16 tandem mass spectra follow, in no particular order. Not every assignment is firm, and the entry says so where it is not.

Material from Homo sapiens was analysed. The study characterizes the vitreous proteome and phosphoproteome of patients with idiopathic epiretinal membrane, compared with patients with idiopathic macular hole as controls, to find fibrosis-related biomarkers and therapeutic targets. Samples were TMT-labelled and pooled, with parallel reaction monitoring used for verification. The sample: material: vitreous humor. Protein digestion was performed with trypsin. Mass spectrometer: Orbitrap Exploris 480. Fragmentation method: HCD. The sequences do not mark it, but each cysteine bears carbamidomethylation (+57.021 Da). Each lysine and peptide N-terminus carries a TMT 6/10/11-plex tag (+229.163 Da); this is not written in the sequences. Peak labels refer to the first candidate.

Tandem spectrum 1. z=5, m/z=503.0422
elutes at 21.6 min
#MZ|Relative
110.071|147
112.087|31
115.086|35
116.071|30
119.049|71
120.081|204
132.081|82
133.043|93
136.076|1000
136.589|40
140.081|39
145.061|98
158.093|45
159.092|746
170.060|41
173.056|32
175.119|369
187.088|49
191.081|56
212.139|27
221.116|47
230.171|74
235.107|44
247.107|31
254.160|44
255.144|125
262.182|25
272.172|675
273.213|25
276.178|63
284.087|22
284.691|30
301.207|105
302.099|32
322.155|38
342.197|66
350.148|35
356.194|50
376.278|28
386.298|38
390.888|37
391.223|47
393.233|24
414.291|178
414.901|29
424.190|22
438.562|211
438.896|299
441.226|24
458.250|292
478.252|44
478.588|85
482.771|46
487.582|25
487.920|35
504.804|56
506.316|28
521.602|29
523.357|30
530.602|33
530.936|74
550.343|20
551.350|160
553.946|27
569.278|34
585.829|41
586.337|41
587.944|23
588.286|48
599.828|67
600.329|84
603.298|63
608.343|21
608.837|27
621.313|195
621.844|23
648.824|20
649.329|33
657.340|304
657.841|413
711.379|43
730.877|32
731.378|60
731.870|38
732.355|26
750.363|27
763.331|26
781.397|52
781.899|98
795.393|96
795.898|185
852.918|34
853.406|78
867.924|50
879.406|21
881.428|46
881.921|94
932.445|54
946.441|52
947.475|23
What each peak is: 136.076 [imm(Y)]; 159.092 [imm(W)]; 272.172 [y2]; 657.841 [b9^2 M+1]; 175.119 [y1]; 657.340 [b9^2]; 438.896 [b9^3 M+1]; 458.250 [y3]; 438.562 [b9^3]; 120.081 [imm(F)]; 621.313 [y4]; 414.291 [b2]; 551.350 [b3]; 110.071 [imm(H)]; 255.144 [y2-17]; 301.207 [b1]; 145.061 [N[Deamidated]G-28 internal]; 795.393 [b11^2]; 133.043 [imm(C(cam))]; 600.329 [b8^2 M+1]; 230.171 [cleaved tag]; 599.828 [b8^2]; 603.298 [PRPHD internal]; 276.178 [b3^2]; 356.194 [b4^2]; 221.116 [y3-17^2]; 881.428 [b13^2]; 482.771 [b6^2]; 158.093 [y1-17]; 254.160 [y2-18]; 711.379 [b4]; 136.589 [y2^2]; 386.298 [a2]; 322.155 [YW-28 internal]; 350.148 [YW internal]; 487.920 [b10^3 M+1]; 852.918 [b12^2]; 530.602 [b11^3]; 730.877 [b10^2]; 302.099 [EN[Deamidated]G internal]; 173.056 [N[Deamidated]G internal]; 112.087 [imm(R-17)]; 523.357 [a3]; 750.363 [y5]; 273.213 [a1]; 487.582 [b10^3]; 441.226 [y3-17]; 587.944 [b13^3]; 284.087 [EN[Deamidated]G-18 internal]; 648.824 [b9-17^2]
Putative peptide: AIHCPRPHDFEN[Deamidated]GEYWPR - very likely, 85%
Theoretical neutral mass: 2510.1753 Da

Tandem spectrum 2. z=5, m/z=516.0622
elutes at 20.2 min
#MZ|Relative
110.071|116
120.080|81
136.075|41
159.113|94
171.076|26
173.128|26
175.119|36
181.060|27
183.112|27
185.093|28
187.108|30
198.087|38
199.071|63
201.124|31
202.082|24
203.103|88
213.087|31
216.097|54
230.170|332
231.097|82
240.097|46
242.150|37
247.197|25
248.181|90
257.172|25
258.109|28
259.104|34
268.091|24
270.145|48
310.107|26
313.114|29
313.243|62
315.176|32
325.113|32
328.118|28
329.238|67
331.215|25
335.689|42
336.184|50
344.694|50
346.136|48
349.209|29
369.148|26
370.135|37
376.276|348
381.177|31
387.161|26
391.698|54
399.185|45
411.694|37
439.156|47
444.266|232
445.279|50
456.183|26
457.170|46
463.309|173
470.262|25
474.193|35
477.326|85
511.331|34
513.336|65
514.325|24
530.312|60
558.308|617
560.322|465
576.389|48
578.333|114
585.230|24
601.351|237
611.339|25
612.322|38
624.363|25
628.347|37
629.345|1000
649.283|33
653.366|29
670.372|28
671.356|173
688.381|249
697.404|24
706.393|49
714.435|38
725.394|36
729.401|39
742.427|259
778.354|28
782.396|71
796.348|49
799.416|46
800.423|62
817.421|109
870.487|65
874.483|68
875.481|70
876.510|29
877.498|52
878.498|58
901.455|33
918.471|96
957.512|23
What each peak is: none
Putative peptide: no confident match

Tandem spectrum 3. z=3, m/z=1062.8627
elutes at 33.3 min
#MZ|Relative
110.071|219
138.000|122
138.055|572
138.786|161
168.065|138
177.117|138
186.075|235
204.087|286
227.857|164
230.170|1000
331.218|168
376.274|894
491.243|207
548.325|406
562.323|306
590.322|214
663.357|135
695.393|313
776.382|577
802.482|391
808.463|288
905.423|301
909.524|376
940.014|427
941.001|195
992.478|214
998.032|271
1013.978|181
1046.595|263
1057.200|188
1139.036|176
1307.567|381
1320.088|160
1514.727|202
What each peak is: 230.170 [cleaved tag]; 376.274 [y1]; 776.382 [b5]; 940.014 [y12^2]; 548.325 [y3]; 802.482 [y10^2]; 1307.567 [b10]; 909.524 [y6]; 695.393 [y4]; 562.323 [a3]; 905.423 [b6]; 808.463 [y5]; 1046.595 [y7]; 110.071 [imm(H)]; 590.322 [b3]; 491.243 [b2]; 1139.036 [b16^2]; 331.218 [b1]
Putative peptide: TCVADESAEN[Deamidated]CDKSLHTLFGDK via the M+1 peak - very likely, 90%
Theoretical neutral mass: 3184.5625 Da

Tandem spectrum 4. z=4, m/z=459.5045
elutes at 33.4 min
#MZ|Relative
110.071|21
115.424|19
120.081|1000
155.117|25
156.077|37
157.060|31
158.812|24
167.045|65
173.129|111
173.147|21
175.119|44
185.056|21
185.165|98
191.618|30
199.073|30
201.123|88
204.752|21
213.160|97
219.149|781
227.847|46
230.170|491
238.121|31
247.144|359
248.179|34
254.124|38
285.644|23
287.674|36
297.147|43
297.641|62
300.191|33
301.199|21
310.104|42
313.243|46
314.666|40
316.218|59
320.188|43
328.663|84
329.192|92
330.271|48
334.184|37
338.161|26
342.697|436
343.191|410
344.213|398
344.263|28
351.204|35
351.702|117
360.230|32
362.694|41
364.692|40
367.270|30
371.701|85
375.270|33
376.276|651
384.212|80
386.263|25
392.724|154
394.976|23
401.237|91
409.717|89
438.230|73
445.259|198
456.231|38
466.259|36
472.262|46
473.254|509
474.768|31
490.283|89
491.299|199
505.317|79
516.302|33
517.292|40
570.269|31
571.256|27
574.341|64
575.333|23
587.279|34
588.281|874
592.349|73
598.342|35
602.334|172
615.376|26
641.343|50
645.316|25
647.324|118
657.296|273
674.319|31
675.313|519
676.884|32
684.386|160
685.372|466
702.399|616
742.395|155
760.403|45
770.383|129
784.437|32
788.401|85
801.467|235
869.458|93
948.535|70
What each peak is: 120.081 [imm(F)]; 588.281 [b3]; 219.149 [VF-28 internal]; 376.276 [y1]; 702.399 [y4]; 675.313 [b4]; 473.254 [b2]; 230.170 [cleaved tag]; 685.372 [y4-17]; 342.697 [y4-18^2]; 343.191 [y4-17^2]; 344.213 [b1]; 247.144 [VF internal]; 801.467 [y5]; 491.299 [y2]; 445.259 [a2]; 684.386 [y4-18]; 392.724 [y5-17^2]; 770.383 [b5-18]; 647.324 [a4]; 351.702 [y4^2]; 173.129 [SL-28 internal]; 185.165 [LV-28 internal]; 213.160 [LV internal]; 869.458 [b6-18]; 401.237 [y5^2]; 201.123 [SL internal]; 788.401 [b5]; 948.535 [y6]; 574.341 [y3]; 316.218 [a1]; 760.403 [a5]; 456.231 [b2-17]; 466.259 [y6-17^2]; 287.674 [y3^2]; 300.191 [SLV internal]; 784.437 [y5-17]; 360.230 [LVF internal]; 570.269 [b3-18]; 474.768 [y6^2]; 199.073 [T[Dehydrated]D internal]; 571.256 [b3-17]
Putative peptide: NEDSLVFVQT[Dehydrated]DK - likely, 80%

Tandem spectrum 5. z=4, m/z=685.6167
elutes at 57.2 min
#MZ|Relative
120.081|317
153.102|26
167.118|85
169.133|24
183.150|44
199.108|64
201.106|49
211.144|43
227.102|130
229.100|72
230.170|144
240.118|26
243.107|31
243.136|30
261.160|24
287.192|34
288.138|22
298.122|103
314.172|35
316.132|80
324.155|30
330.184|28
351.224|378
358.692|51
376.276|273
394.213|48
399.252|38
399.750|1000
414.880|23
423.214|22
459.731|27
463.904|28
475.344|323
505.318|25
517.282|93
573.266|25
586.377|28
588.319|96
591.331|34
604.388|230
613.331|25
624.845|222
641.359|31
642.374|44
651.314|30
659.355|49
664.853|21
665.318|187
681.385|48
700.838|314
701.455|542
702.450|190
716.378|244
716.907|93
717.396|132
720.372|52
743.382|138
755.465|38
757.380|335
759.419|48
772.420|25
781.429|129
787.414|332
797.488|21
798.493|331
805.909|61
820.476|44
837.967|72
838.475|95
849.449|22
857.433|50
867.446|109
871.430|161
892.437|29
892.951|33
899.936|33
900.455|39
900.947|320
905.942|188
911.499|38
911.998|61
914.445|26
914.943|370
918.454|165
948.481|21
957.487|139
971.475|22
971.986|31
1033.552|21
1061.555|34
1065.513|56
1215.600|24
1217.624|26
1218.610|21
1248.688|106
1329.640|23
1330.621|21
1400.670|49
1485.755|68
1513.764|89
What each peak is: 399.750 [y5^2]; 351.224 [y4^2]; 787.414 [b7]; 798.493 [y5]; 475.344 [y2]; 120.081 [imm(F)]; 376.276 [y1]; 716.378 [b6]; 604.388 [y3]; 918.454 [b8]; 230.170 [cleaved tag]; 227.102 [PE internal]; 781.429 [y12^2]; 298.122 [PMS-18 internal]; 588.319 [b4]; 838.475 [y13^2 M+1]; 517.282 [b3]; 1513.764 [b13]; 316.132 [PMS internal]; 837.967 [y13^2]; 229.100 [PM internal]; 1485.755 [a13]; 199.108 [PE-28 internal]; 911.998 [y14^2 M+1]; 1400.670 [b12]; 659.355 [b5]; 201.106 [PM-28 internal]; 759.419 [a7]; 183.150 [IP-28 internal]; 211.144 [IP internal]; 911.499 [y14^2]; 287.192 [b1]; 324.155 [PPE internal]; 586.377 [y3-18]; 772.420 [y12-18^2]; 261.160 [FL internal]; 1329.640 [b11]
Putative peptide: GTEAAGAMFLEAIPMSIPPEVK, carrying a sodium ion in place of a proton (+21.982 Da) at an undetermined site - very likely, 90%

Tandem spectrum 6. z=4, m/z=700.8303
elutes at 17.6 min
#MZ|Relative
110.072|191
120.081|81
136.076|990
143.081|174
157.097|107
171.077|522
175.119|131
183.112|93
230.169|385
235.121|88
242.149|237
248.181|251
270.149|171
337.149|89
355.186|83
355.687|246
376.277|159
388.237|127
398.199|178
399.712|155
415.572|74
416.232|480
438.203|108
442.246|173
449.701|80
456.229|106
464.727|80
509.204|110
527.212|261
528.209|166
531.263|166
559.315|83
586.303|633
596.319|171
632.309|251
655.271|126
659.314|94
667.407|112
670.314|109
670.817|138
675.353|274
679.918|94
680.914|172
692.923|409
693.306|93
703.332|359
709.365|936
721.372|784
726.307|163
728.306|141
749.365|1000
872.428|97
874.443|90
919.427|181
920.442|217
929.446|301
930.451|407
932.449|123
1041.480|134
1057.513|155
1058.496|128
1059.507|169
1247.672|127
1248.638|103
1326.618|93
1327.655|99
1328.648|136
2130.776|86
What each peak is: 749.365 [b5]; 136.076 [imm(Y)]; 709.365 [y7]; 721.372 [a5]; 586.303 [b4]; 416.232 [b2]; 230.169 [cleaved tag]; 929.446 [y9]; 527.212 [P[Oxidation]GPSGD internal]; 919.427 [b7]; 442.246 [y4]; 270.149 [y5^2]; 596.319 [y6]; 1057.513 [y10]; 175.119 [y1]; 388.237 [a2]; 932.449 [y20-18^2]; 872.428 [y8]; 1326.618 [y13]; 355.186 [y7^2]
Putative peptide: GEP[Oxidation]GYP[Oxidation]GPSGDAGAP[Oxidation]GVQGYP[Oxidation]GPP[Oxidation]GPR - likely, 65%

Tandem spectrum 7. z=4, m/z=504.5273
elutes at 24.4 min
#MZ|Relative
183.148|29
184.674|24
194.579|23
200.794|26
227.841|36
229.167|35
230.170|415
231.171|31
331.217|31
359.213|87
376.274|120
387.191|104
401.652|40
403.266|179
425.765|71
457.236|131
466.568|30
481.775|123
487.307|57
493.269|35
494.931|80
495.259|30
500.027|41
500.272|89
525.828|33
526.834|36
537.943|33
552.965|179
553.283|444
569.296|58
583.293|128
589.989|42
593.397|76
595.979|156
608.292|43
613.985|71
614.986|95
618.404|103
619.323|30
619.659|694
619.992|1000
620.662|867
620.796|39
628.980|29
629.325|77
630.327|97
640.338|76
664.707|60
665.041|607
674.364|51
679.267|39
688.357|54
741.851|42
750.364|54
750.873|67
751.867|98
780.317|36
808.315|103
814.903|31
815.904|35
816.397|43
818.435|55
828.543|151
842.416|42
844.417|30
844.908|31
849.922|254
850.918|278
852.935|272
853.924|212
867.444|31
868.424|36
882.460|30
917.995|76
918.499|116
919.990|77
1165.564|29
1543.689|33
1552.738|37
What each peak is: 230.170 [cleaved tag]; 403.266 [y6^3]; 552.965 [y9^3]; 583.293 [b5^2]; 376.274 [y1]; 808.315 [b4]; 500.272 [p-17^4]; 359.213 [b1]; 425.765 [y5^2]; 688.357 [b7^2]; 500.027 [p-18^4]; 679.267 [b3]; 780.317 [a4]; 331.217 [a1]; 1165.564 [b5]
Putative peptide: ECCEKPLLEK and a sodium ion in place of a proton (+21.982 Da), position not fixed by the fragments - long shot, 30%

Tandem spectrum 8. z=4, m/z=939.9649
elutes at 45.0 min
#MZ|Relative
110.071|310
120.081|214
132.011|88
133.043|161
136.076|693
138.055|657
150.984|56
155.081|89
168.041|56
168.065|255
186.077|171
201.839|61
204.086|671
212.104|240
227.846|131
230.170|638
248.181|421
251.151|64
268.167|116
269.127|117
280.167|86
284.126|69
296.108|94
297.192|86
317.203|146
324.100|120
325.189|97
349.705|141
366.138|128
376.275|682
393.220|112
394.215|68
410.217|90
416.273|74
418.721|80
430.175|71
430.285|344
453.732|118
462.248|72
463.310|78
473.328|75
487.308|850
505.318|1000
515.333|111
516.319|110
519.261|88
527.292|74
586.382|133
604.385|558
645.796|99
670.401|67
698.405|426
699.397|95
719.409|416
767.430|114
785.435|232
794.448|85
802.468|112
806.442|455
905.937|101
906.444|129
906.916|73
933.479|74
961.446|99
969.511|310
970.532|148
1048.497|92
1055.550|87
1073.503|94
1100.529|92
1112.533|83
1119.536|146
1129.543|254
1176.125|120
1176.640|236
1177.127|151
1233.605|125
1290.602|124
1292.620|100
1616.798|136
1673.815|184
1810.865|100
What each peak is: none
Putative peptide: none found

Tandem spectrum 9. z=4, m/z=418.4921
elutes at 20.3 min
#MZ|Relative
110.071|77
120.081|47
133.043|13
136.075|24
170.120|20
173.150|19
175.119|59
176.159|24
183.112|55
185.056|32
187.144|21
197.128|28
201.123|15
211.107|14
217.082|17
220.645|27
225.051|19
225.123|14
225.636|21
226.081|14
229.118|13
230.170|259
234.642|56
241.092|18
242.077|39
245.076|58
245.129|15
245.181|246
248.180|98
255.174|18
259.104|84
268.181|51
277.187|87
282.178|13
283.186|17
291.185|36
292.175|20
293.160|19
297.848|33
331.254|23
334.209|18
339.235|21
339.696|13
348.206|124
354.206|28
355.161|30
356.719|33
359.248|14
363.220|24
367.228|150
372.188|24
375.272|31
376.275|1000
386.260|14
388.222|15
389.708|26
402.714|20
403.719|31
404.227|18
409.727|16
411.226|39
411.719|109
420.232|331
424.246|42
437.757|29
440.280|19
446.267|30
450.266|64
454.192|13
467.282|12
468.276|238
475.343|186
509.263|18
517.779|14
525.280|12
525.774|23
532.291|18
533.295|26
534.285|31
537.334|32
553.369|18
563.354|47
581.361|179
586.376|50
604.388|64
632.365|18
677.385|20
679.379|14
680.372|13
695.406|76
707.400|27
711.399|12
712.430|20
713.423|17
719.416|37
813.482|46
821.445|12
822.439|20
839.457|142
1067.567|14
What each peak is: none
Putative peptide: no reliable match

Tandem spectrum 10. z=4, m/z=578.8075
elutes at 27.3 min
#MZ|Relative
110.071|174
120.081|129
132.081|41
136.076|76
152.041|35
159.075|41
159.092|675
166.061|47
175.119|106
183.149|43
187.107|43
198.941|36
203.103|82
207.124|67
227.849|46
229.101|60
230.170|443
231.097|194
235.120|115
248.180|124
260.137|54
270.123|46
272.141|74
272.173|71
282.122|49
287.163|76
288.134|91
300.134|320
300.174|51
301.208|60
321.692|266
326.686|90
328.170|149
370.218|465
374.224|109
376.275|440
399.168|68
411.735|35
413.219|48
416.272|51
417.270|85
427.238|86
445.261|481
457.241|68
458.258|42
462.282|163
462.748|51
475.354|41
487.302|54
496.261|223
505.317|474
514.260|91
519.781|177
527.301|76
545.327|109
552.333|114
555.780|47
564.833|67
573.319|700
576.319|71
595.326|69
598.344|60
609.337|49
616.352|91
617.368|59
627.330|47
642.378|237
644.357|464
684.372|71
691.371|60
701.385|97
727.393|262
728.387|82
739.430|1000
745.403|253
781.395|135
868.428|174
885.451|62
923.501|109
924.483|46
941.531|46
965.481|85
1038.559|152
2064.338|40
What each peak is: 739.430 [y4]; 573.319 [b4]; 159.092 [imm(W)]; 445.261 [b3]; 505.317 [y2]; 370.218 [y4^2]; 644.357 [b5]; 230.170 [cleaved tag]; 376.275 [y1]; 300.134 [PW[Oxidation] internal]; 321.692 [y3^2]; 727.393 [b6-18]; 745.403 [b6]; 642.378 [y3]; 231.097 [TE internal]; 519.781 [y6^2]; 110.071 [imm(H)]; 1038.559 [y6]; 235.120 [PH internal]; 923.501 [y5-18]; 545.327 [a4]; 374.224 [b2]; 288.134 [TW internal]; 417.270 [a3]; 203.103 [TE-28 internal]; 272.141 [PW[Oxidation]-28 internal]; 576.319 [y7^2]; 207.124 [PH-28 internal]; 691.371 [y9^2]; 260.137 [TW-28 internal]; 487.302 [y2-18]; 413.219 [LPW[Oxidation] internal]; 627.330 [b5-17]; 270.123 [TW-18 internal]; 924.483 [y5-17]
Putative peptide: SGAQATWTELPW[Oxidation]PHEK - toss-up, 55%; else SGAQATWTELP[Oxidation]WPHEK - long shot, 20%
These differ only in where the modification sits.

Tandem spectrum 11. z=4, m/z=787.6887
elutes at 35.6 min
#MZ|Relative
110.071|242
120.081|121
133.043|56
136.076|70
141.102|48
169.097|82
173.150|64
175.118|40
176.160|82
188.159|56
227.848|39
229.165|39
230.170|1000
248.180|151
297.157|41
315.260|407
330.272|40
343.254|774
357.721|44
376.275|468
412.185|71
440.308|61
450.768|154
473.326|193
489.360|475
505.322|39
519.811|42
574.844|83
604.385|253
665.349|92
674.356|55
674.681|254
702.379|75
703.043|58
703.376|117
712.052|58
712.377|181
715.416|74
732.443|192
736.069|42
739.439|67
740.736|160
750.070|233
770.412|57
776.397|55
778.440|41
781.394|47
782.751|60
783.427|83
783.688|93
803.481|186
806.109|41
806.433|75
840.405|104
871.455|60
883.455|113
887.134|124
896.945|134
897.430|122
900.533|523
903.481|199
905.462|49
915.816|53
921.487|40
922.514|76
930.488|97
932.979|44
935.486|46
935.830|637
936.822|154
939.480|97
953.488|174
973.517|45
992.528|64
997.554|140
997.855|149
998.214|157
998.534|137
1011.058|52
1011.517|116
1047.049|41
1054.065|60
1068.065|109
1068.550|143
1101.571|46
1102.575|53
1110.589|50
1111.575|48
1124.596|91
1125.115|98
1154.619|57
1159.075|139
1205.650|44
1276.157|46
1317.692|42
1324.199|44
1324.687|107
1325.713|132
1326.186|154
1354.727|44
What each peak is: 230.170 [cleaved tag]; 343.254 [b1]; 935.830 [y20^3]; 900.533 [y6]; 489.360 [y2]; 376.275 [y1]; 315.260 [a1]; 604.385 [y3]; 903.481 [y19^3]; 732.443 [y4]; 803.481 [y5]; 450.768 [y6^2]; 1011.517 [b13^2]; 1068.065 [b14^2]; 1124.596 [b15^2]; 783.427 [p-17^4]; 715.416 [y4-17]; 412.185 [PAQD internal]; 440.308 [b2]; 1154.619 [y15^2]; 133.043 [imm(C(cam))]; 1110.589 [b8-18]; 1354.727 [y19^2]; 357.721 [y4-18^2]; 297.157 [PAQ internal]
Putative peptide: LPPTTTCQQQKEELLPAQDIK plus a sodium ion in place of a proton (+21.982 Da), site not determined - very likely, 90%

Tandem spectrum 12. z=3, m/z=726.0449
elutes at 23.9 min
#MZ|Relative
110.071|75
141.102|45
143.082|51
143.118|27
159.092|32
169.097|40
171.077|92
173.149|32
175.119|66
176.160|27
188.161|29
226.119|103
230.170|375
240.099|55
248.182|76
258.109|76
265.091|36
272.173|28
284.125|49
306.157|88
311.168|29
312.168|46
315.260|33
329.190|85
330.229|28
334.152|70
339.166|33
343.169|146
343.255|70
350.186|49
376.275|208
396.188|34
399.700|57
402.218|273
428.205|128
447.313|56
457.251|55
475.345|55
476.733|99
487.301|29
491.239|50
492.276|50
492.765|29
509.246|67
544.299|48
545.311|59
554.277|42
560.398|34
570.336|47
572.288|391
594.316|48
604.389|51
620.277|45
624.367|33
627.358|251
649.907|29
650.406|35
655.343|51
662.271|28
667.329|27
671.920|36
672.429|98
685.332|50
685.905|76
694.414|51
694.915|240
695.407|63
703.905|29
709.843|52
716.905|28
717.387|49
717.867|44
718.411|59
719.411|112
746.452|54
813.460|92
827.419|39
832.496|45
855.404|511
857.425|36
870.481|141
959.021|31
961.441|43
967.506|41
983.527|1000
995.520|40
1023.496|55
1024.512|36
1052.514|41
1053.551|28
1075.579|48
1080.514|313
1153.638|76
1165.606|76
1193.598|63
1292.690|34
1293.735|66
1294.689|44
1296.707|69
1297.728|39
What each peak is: 983.527 [y10]; 855.404 [b7]; 572.288 [b4]; 230.170 [cleaved tag]; 1080.514 [b10]; 402.218 [b2]; 627.358 [y6]; 870.481 [y9]; 226.119 [GPA internal]; 813.460 [y8]; 171.077 [P[Oxidation]G internal]; 329.190 [y3]; 1153.638 [y12]; 258.109 [P[Oxidation]GS internal]; 1165.606 [a11]; 175.119 [y1]; 1193.598 [b11]; 240.099 [P[Oxidation]GS-18 internal]; 457.251 [y4]; 1023.496 [b9]; 143.082 [P[Oxidation]G-28 internal]; 685.332 [b5]; 284.125 [P[Oxidation]GP[Oxidation] internal]; 570.336 [y5]; 312.168 [y3-17]; 141.102 [PA-28 internal]; 554.277 [b4-18]; 1052.514 [a10]; 169.097 [PA internal]; 396.188 [P[Oxidation]GPAG internal]; 339.166 [P[Oxidation]GPA internal]; 272.173 [y2]; 667.329 [b5-18]
Putative peptide: GDP[Oxidation]GP[Oxidation]P[Oxidation]GPAGLP[Oxidation]GSVGLQGPR - likely, 75%

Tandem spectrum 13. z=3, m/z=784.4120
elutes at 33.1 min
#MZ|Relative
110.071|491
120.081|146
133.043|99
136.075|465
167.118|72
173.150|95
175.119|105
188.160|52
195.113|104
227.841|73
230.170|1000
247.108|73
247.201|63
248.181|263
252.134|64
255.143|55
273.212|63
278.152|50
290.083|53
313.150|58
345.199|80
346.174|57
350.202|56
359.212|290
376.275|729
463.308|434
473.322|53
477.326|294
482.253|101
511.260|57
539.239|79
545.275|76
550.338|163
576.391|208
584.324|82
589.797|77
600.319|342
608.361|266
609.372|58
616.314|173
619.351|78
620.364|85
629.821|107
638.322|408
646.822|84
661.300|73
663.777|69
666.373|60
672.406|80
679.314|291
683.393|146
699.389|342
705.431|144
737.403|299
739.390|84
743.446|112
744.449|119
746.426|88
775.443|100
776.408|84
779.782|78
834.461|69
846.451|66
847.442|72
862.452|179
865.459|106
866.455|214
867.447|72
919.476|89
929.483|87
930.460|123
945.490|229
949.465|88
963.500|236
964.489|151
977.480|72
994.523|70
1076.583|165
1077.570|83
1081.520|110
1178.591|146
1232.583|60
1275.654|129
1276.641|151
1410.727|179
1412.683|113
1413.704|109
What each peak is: 230.170 [cleaved tag]; 376.275 [y1]; 136.075 [imm(Y)]; 638.322 [y9^2]; 600.319 [b3]; 699.389 [b4]; 737.403 [y4]; 477.326 [y2]; 359.212 [b1]; 608.361 [y3]; 963.500 [b6]; 945.490 [b6-18]; 866.455 [y5]; 862.452 [b5]; 1076.583 [b7]; 1178.591 [y8]; 1275.654 [y9]; 1081.520 [y7]; 629.821 [y9-17^2]; 589.797 [y8^2]; 977.480 [y6-17]; 867.447 [y13-18^2]; 994.523 [y6]; 834.461 [a5]; 313.150 [PSQ internal]
Putative peptide: EP[Oxidation]QVYTLPPSQEEMTK - likely, 70%

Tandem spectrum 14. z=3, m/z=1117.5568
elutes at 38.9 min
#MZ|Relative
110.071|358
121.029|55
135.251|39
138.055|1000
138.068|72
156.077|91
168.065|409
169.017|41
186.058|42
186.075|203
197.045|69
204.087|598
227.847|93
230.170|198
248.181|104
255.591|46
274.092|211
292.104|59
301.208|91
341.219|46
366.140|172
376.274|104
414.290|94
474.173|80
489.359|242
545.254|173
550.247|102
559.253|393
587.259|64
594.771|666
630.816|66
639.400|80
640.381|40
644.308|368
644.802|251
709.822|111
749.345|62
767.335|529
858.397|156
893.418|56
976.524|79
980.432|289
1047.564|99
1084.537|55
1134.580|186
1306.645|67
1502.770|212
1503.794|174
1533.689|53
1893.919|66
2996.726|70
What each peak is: 594.771 [b10^2]; 767.335 [b13^2]; 559.253 [b9^2]; 644.308 [b11^2]; 110.071 [imm(H)]; 980.432 [b8]; 489.359 [y2]; 1502.770 [y12]; 230.170 [cleaved tag]; 1134.580 [y8]; 858.397 [b15-18^2]; 709.822 [b12^2]; 376.274 [y1]; 550.247 [b9-18^2]; 1047.564 [y7]; 976.524 [y6]; 749.345 [b5]; 893.418 [b7]; 1533.689 [b13]
Putative peptide: EESSSGSSHAVMDISLPTGISANEEDLK via the M+2 peak - near certain, 99%
Theoretical neutral mass: 3347.6444 Da

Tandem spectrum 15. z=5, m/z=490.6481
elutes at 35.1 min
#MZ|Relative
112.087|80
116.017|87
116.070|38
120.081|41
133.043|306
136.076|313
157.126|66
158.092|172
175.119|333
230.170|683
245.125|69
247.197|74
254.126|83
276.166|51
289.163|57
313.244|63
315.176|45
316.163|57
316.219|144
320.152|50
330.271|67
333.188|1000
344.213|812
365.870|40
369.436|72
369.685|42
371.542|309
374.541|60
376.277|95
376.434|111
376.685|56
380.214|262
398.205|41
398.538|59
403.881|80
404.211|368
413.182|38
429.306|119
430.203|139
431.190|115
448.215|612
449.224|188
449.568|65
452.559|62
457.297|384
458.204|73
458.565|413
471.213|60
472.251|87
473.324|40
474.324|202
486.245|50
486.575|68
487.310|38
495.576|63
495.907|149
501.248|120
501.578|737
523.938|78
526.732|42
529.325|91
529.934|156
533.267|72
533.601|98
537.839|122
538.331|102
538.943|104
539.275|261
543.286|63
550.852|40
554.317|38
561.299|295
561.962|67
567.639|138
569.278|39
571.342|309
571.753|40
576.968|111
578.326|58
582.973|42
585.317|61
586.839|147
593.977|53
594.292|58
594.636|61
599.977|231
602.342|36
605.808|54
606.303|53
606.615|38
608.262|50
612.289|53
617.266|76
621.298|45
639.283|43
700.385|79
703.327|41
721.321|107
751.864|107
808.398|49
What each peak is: 333.188 [y3]; 344.213 [b1]; 230.170 [cleaved tag]; 448.215 [y4]; 457.297 [b2]; 175.119 [y1]; 136.076 [imm(Y)]; 571.342 [b3]; 133.043 [imm(C(cam))]; 561.299 [y5]; 158.092 [y1-17]; 316.219 [a1]; 430.203 [y4-18]; 429.306 [a2]; 431.190 [y4-17]; 751.864 [b8^2]; 529.325 [b5^2]; 112.087 [imm(R-17)]; 700.385 [b4]; 543.286 [y5-18]; 316.163 [y3-17]; 605.808 [b6^2]; 276.166 [y2]; 315.176 [y3-18]; 554.317 [b3-17]
Putative peptide: NLNEKDYELLCLDGTR plus a calcium ion in place of two protons (+37.947 Da), site not determined - very likely, 90%

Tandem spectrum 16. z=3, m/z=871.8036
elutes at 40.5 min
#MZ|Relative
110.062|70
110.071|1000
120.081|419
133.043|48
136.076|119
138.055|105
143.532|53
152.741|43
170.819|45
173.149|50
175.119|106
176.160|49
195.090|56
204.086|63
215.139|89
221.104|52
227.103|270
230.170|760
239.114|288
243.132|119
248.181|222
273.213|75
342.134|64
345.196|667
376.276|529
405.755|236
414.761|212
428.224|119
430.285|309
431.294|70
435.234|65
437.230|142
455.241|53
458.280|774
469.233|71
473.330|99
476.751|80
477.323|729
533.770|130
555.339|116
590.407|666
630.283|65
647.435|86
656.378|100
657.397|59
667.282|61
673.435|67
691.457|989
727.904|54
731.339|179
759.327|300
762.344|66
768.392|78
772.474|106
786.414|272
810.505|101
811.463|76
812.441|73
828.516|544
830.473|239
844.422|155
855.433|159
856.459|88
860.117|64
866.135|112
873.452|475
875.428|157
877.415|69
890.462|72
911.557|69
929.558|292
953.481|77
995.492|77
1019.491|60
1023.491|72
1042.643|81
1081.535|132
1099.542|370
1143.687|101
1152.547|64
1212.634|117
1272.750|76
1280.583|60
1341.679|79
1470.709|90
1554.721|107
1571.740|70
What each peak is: none
Putative peptide: unidentified